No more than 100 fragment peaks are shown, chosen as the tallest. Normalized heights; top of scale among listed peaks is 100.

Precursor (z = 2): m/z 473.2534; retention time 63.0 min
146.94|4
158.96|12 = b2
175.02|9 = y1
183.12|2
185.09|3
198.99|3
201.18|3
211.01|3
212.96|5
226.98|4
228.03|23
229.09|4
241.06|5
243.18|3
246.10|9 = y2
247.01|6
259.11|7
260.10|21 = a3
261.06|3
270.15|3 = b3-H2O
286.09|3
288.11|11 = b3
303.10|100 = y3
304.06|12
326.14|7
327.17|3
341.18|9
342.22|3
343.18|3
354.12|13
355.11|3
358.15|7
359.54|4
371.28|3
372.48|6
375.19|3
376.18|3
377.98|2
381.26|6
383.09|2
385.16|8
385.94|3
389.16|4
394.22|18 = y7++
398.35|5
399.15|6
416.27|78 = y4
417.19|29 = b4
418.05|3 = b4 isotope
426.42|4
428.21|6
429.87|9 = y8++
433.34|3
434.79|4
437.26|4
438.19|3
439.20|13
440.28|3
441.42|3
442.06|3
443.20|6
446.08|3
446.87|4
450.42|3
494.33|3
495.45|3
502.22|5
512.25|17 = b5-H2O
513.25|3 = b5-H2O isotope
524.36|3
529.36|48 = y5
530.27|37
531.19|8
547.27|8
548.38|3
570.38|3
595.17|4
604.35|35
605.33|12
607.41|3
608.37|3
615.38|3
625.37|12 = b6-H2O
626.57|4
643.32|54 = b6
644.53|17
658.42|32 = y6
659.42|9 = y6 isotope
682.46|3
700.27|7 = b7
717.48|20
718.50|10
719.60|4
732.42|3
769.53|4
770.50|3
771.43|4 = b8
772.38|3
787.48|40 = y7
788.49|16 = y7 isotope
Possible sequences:
1) SAEELLGAR (secure)
Mods: none; Elemental formula: C39H68N12O15; Calculated monoisotopic mass: 944.4927 Da; Backbone bonds with an ion: 8 of 8; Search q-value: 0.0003

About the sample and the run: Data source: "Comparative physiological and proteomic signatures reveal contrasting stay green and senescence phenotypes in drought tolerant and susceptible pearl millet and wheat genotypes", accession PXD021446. The study's record names Triticum aestivum and [Pennisetum] glaucum subsp. monodii. Conditions of this sample: extract: total protein, SDS-PAGE pre-fractionated, in-gel tryptic digest. The proteins were cleaved with trypsin. Tandem mass spectra were obtained on LTQ Orbitrap Elite by means of CID fragmentation. Fragment m/z values are accurate only to about 0.5.